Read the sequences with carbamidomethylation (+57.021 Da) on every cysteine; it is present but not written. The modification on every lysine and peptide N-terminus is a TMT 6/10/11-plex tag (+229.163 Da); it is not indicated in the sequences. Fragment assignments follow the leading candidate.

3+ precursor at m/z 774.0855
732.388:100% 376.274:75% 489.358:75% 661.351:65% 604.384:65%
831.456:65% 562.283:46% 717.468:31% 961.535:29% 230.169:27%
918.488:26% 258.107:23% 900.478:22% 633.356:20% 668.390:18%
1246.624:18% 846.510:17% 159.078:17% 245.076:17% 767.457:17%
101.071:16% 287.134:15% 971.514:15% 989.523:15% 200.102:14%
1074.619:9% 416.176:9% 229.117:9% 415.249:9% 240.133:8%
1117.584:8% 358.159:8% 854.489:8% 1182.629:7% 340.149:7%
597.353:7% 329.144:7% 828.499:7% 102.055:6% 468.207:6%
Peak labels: 101.071 (imm Q), 102.055 (imm E), 159.078 (int. SA), 200.102 (int. AQ), 229.117 (int. LD), 230.169 (intact tag), 245.076 (int. DE), 258.107 (int. QE), 287.134 (int. SAQ), 329.144 (int. AQE), 340.149 (int. ELD-H2O), 358.159 (int. ELD), 376.274 (y1+), 415.249 (b2+), 416.176 (int. SAQE), 489.358 (y2+), 562.283 (b3+), 597.353 (b4-CH4SO+), 604.384 (y3+), 633.356 (a4+), 661.351 (b4+), 668.390 (b5-CH4SO+), 717.468 (y4+), 732.388 (b5+), 767.457 (b6-CH4SO+), 828.499 (y5-H2O+), 831.456 (b6+), 846.510 (y5+), 854.489 (b7-CH4SO+), 900.478 (b7-H2O+), 918.488 (b7+), 961.535 (y6+), 971.514 (b8-H2O+), 989.523 (b8+), 1074.619 (y7+), 1117.584 (b9+), 1182.629 (b10-CH4SO+), 1246.624 (b10+)
Possible peptides: {"GQM[Oxidation]VAVSAQELDELDLK": "very strong, 99%"}
Formula: C94[13C]8H172N22[15N]2O34S
Monoisotopic mass: 2319.2398 Da
Source protein: Uncharacterized protein (NEMVEDRAFT_v1g233305, A7SK16)
Organism: Nematostella vectensis
Residues the ladder does not order: G1-Q2

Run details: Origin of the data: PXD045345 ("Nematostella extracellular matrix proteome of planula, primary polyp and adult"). Organism of origin: Nematostella vectensis. The sample: material: decellularized mesoglea (extracellular matrix). Enzyme used for proteolysis: trypsin. These spectra were measured on Q Exactive.